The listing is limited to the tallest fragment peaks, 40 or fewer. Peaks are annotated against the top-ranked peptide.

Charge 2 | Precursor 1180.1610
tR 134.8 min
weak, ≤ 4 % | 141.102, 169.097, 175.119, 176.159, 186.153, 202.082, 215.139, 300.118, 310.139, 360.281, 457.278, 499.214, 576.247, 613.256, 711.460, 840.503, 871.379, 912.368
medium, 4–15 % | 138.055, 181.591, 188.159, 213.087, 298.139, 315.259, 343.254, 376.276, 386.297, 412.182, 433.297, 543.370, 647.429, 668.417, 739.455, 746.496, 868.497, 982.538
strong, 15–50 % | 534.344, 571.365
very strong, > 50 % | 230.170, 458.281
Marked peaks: 376.276 y1 +K[TMT6plex] | 433.297 y2 +G | 534.344 y3 +T | 647.429 y4 +I | 746.496 y5 +V | 343.254 b1 +[TMT6plex]-I | 458.281 b2 +D | 571.365 b3 +L | 668.417 b4 +P | 739.455 b5 +A | 868.497 b6 +E | 982.538 b7 +N | 315.259 a1 | 543.370 a3 | 711.460 a5 | 840.503 a6 | 141.102 int. PA-CO | 169.097 int. PA | 202.082 int. NS | 215.139 int. TI | 298.139 int. PAE | 412.182 int. PAEN | 499.214 int. PAENS | 613.256 int. PAENSN | 230.170 tag ion
Matches:
* [TMT6plex]-IDLPAENSNSETIVITGK[TMT6plex]: 0.99
Modified residues: a TMT 6/10/11-plex tag on the N-terminus and a TMT 6/10/11-plex tag on K18
Formula: C97[13C]8H177N23[15N]2O35
Monoisotopic mass: 2358.3048 Da
Error: +1.1 ppm
Backbone bonds with an ion: 12 of 17
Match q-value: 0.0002
Precursor neutral mass: 2358.307 Da
Order taken from the database: S8-I13

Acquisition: The sample material stems from Sus scrofa domesticus. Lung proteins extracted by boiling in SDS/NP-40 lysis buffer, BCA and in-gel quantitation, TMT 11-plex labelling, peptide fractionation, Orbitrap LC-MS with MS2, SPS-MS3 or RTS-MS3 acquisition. Experimental condition: material: lung tissue; tmt mix: control and hydrogen sulfide inhalation lung samples; fraction: fraction 4. The sample was digested using trypsin. Spectra from Orbitrap Fusion Lumos, fragmentation method HCD.